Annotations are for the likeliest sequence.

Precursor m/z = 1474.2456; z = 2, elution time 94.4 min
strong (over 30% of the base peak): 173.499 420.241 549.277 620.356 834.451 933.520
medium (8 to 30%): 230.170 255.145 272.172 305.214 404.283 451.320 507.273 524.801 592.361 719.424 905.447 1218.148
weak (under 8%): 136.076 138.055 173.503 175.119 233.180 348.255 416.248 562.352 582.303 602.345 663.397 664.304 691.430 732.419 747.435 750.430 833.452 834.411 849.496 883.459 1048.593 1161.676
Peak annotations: 175.119 is y1 +R | 272.172 is y2 +P | 549.277 is y4 +YN | 664.304 is y5 +D | 834.411 is y7 +AV | 905.447 is y8 +A | 420.241 is b1 +(tmtpro)-D | 507.273 is b2 +S | 620.356 is b3 +L | 719.424 is b4 +V | 834.451 is b5 +D | 933.520 is b6 +V | 255.145 is y2-NH3 | 602.345 is b3-H2O | 592.361 is a3 | 691.430 is a4 | 136.076 is immonium Y | 305.214 is cleaved tag
ID: (tmtpro)-DSLVDVPFPNSYQYIAAVDYNPR
Conf.: almost certain, 99%
Elemental formula: C129[13C]7H200N30[15N]2O41
Monoisotopic mass: 2946.4724 Da
Bond coverage: 12 of 22
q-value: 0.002
Measured neutral mass: 2946.477 Da
Order taken from the database: P7-I15, A17-V18, Y20-N21

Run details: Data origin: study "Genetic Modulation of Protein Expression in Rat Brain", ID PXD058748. This sample is of Rattus norvegicus origin. Sample conditions: material: whole brain. Enzyme: trypsin. MS instrument: Orbitrap Fusion | fragmentation: HCD.